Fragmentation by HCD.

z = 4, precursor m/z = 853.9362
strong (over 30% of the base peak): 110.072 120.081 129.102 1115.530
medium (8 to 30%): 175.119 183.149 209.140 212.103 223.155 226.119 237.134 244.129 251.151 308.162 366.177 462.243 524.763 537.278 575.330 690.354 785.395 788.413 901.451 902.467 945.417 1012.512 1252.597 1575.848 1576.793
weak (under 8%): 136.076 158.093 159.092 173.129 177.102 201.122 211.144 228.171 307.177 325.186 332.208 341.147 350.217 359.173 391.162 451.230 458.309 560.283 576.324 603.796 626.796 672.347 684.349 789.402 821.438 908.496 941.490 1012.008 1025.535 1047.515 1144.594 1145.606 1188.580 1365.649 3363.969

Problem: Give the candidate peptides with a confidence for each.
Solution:
#1 NPLHIDPNFASLAGFDKPILHGLC[Carbamidomethyl]TFGFSAR (firm)

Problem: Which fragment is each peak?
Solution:
120.08 → imm(F)
110.07 → imm(H)
1115.53 → y10
901.45 → b8
1252.60 → y11
212.10 → b2
175.12 → y1
945.42 → y8
788.41 → y14^2
690.35 → b6
1576.79 → b15-18
462.24 → b4
251.15 → internal LH
524.76 → b9^2
1012.51 → y18^2 13C
785.40 → y7
308.16 → b3-17
183.15 → internal PL-28
366.18 → internal HID
223.16 → internal LH-28
575.33 → b5
244.13 → internal DK
537.28 → y5
173.13 → internal SL-28
626.80 → y11^2
211.14 → internal PL
789.40 → b15-17^2
684.35 → y6
560.28 → b10^2
1012.01 → y18^2
603.80 → b11^2
391.16 → internal AGFD
158.09 → y1-17
1047.52 → y19^2
451.23 → b8^2
307.18 → b3-18
672.35 → b6-18
1188.58 → b11-18
201.12 → internal SL
359.17 → internal PNF
325.19 → b3
1365.65 → y12

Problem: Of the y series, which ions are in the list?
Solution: y1, y5, y6, y7, y8, y10, y11, y12, y14, y18 and y19.